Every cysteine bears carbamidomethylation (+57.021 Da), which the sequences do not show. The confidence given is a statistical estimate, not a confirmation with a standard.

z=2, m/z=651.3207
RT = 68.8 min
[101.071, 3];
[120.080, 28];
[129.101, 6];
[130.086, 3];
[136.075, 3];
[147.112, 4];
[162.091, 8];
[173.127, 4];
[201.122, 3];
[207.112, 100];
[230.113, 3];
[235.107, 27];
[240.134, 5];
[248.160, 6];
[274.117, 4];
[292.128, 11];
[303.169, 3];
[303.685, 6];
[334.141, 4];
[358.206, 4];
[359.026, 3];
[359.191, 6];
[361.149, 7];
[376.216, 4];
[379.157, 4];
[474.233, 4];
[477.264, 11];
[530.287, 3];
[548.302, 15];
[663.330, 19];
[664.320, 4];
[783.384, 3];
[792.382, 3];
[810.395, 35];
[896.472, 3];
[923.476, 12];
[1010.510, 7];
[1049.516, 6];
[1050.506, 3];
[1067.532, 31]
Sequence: SFGSLFDATQTK
Reliability: 99%
Intensity explained: 91% | Cleavages seen: 10 of 11 | Protein match: Glyceraldehyde-3-phosphate dehydrogenase (gapC, Q8DVV3) | Position in protein: 288-299 | Precursor neutral mass: 1300.627 Da | Peptide ends: one end was not made by the enzyme
Explained peaks: 207.112 [a(2)]; 810.395 [y(7)]; 1067.532 [y(10)]; 120.080 [immonium F]; 235.107 [b(2)]; 663.330 [y(6)]; 548.302 [y(5)]; 923.476 [y(8)]; 477.264 [y(4)]; 292.128 [b(3)]; 1010.510 [y(9)]; 361.149 [b(4)-H2O]; 248.160 [y(2)]; 1049.516 [y(10)-H2O]; 129.101 [y(1)-H2O]; 359.191 [y(3)-NH3]; 379.157 [b(4)]; 358.206 [y(3)-H2O]; 474.233 [b(5)-H2O]; 334.141 [int. FDA]; 147.112 [y(1)]; 173.127 [int. SL-CO]; 274.117 [b(3)-H2O]; 376.216 [y(3)]; 530.287 [y(5)-H2O]; 130.086 [y(1)-NH3]; 792.382 [y(7)-H2O]; 230.113 [int. TQ]; 201.122 [int. SL]; 101.071 [immonium Q]; 1050.506 [y(10)-NH3]

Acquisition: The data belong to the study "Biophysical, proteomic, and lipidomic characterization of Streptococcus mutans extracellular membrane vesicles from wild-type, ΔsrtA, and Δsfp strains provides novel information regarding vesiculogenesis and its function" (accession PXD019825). Material from Streptococcus mutans serotype C was analysed. Digestion protease: trypsin. Instrument = Q Exactive HF.